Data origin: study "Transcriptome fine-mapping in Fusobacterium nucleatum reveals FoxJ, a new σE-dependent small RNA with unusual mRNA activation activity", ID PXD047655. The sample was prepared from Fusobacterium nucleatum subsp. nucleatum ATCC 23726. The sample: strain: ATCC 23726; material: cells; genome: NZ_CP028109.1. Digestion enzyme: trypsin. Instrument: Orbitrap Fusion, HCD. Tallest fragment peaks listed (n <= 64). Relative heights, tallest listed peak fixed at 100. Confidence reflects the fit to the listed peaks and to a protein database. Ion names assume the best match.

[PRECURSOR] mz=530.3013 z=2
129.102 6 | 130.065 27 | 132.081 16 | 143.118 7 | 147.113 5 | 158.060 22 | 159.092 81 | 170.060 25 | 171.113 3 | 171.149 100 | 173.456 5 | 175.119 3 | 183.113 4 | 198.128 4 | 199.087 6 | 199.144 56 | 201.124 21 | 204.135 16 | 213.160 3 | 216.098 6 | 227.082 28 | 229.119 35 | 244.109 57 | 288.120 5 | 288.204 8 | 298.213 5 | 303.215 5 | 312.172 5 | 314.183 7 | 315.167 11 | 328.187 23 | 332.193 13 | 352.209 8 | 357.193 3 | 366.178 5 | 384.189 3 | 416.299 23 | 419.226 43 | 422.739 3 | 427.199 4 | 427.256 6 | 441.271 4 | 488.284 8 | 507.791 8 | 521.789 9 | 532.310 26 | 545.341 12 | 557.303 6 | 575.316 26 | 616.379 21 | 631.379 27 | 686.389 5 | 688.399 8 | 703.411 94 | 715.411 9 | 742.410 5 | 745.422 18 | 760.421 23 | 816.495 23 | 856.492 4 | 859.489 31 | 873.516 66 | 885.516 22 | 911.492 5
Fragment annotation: y1 (147.113), y2 (303.215), y3 (416.299), y4 (545.341), y5 (616.379), y6 (703.411), y6++ (352.209), y7 (816.495), y8 (873.516), b2 (244.109), b3 (357.193), y1-H2O (129.102), y6-NH3 (686.389), y8-NH3 (856.492), precursor-NH3++ (521.789), int SAE (288.120), W immonium (159.092)
Ranking:
- WGISAEIRK, almost certain
PTMs: none
Share of listed intensity explained: 36%
Bond coverage: 8 of 8
From protein: Glutaconate CoA-transferase subunit A (gctA, D5RC25)
Organism: Fusobacterium nucleatum